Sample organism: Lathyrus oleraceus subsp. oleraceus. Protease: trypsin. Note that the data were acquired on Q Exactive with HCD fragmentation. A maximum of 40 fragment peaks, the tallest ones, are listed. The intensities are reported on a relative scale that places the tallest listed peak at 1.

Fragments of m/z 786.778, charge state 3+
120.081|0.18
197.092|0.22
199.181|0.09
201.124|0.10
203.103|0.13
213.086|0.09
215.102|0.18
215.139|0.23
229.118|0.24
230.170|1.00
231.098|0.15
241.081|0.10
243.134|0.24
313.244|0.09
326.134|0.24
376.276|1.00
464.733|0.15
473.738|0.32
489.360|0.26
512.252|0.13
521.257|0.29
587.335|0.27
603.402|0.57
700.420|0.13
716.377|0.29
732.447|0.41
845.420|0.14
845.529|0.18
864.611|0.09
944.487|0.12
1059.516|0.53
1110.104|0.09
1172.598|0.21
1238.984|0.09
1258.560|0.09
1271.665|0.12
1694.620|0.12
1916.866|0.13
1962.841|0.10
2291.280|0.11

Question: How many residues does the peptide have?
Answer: 16 residues.

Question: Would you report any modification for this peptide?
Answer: Yes. Mods: acetylation on the N-terminus, a TMT 6/10/11-plex tag on K6 and a TMT 6/10/11-plex tag on K16.

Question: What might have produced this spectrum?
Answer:
#1 (+42.01)-ATEENK(+229.16)DLVEILENLK(+229.16), 0.99

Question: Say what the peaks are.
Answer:
| m/z | ion |
|---|---|
| 376.276 | y1 |
| 230.170 | whole tag |
| 603.402 | y3 |
| 1059.516 | b7 |
| 732.447 | y4 |
| 521.257 | b7-H2O++ |
| 716.377 | internal-ENK(+229.16)D |
| 587.335 | internal-NK(+229.16)D |
| 489.360 | y2 |
| 326.134 | b3-H2O |
| 229.118 | internal-DL |
| 243.134 | internal-EI |
| 215.139 | internal-EI-CO |
| 197.092 | b2-H2O |
| 1172.598 | b8 |
| 215.102 | b2 |
| 845.529 | y5 |
| 231.098 | internal-TE |
| 700.420 | internal-NK(+229.16)DL |
| 203.103 | internal-TE-CO |
| 1271.665 | b9 |
| 944.487 | b6 |
| 201.124 | internal-DL-CO |
| 213.086 | internal-TE-H2O |

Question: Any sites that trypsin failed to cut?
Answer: Yes; the enzyme missed 1, after K6.

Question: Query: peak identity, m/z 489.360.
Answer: The ion y2 accounts for m/z 489.360: the last 2 residues (LK), charge 1+.

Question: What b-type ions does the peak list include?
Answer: b2, b6, b7, b8 and b9.